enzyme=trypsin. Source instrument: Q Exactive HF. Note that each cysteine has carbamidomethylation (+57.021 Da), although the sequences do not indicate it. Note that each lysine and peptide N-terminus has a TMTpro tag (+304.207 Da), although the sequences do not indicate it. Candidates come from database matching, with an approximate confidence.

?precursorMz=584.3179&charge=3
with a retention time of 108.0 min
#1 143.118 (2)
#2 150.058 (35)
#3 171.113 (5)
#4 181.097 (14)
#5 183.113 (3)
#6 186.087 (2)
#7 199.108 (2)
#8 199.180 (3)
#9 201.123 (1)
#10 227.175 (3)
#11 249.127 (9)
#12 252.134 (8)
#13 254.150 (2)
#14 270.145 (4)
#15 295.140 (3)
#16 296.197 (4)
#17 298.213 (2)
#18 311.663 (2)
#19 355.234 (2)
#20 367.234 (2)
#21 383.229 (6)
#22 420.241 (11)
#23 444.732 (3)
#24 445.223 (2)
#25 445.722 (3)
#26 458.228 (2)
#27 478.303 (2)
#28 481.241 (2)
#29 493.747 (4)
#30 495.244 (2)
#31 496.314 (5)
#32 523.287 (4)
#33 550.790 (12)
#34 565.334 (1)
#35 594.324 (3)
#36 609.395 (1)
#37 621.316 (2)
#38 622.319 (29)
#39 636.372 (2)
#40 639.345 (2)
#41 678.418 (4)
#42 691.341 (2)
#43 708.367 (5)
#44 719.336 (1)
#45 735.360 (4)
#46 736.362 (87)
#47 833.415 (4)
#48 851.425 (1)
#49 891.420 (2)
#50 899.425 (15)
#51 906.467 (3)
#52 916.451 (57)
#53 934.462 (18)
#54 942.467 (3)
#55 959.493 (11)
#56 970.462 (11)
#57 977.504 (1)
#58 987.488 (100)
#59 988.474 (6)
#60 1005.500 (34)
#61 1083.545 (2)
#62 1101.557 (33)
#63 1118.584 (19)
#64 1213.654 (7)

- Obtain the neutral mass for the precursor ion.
  Computed: 1749.932 Da. Method: (m/z − 1.00728) × 3.

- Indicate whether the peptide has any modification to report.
  No, there is none to report.

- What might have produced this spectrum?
  DMANPTALLLSAVM
Probability: 99%

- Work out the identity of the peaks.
  - y1, 150.058
- y2, 249.127
- b1, 420.241
- b3, 622.319
- b4, 736.362
- b5, 833.415
- b6, 934.462
- b7, 1005.500
- b8, 1118.584
- b4-NH3, 719.336
- b6-H2O, 916.451
- b7-H2O, 987.488
- b7-NH3, 988.474
- b8-NH3, 1101.557
- b9-H2O, 1213.654
- a2, 523.287
- a3, 594.324
- a4, 708.367
- a6, 906.467
- a7, 977.504
- AV-CO internal, 143.118
- AV internal, 171.113
- PT-H2O internal, 181.097
- LS-H2O internal, 183.113
- AN internal, 186.087
- PT internal, 199.108
- LL-CO internal, 199.180
- LS internal, 201.123
- LL internal, 227.175
- PTA-H2O internal, 252.134
- PTA internal, 270.145
- ALL internal, 298.213
- PTAL internal, 383.229
- PTALL internal, 496.314
- PTALLL internal, 609.395